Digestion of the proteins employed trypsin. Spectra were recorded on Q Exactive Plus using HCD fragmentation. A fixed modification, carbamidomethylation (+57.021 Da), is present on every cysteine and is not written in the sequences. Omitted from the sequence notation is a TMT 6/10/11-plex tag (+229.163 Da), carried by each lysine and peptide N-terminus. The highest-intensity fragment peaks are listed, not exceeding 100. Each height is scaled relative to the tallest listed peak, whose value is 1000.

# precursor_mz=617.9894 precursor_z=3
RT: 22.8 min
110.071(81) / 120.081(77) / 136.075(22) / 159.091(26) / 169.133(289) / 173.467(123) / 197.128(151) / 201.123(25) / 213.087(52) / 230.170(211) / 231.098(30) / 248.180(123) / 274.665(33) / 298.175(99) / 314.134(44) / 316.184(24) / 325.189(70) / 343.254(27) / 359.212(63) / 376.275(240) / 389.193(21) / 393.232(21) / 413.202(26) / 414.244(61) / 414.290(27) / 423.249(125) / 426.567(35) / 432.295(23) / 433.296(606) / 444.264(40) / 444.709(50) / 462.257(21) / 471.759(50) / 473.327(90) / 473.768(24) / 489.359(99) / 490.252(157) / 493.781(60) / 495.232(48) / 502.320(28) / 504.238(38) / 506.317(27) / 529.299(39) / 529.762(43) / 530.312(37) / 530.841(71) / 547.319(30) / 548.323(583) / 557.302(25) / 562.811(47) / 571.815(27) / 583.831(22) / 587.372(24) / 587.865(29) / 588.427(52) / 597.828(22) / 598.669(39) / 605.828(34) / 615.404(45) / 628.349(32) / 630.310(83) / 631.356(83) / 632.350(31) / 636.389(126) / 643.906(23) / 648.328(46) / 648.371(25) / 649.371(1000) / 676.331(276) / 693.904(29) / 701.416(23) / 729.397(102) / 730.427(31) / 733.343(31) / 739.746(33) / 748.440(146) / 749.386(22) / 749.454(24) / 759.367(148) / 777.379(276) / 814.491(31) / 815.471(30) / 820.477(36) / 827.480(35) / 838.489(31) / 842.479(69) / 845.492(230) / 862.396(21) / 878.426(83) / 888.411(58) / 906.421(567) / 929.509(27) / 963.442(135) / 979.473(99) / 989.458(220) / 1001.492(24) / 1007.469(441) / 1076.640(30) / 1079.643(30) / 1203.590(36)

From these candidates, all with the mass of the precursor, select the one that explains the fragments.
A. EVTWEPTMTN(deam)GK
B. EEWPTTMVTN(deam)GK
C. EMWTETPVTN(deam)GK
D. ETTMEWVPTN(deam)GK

Option C. b and y ion matches: 8 for A, 9 for B, 17 for C and 11 for D.

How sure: 0.99
What each peak is:
649.371	y4
433.296	y2
548.323	y3
906.421	b5
1007.469	b6
169.133	internal-PV-CO
676.331	b3
777.379	b4
376.275	y1
845.492	y6
989.458	b6-H2O
230.170	tag ion
490.252	b2
197.128	internal-PV
759.367	b4-H2O
748.440	y5
423.249	y6 2+
979.473	a6
298.175	internal-TPV
631.356	y4-H2O
878.426	a5
325.189	y4 2+
359.212	b1
414.244	y6-H2O 2+
888.411	b5-H2O
213.087	internal-TE-H2O
530.312	y3-H2O
1203.590	b8
827.480	y6-H2O
274.665	y3 2+
632.350	y4-NH3
730.427	y5-H2O
231.098	internal-TE
929.509	y7-NH3
413.202	internal-PVTN(deam)
159.091	W immonium
201.123	internal-VT
316.184	y4-H2O 2+
473.768	y7 2+
749.386	a4
462.257	a2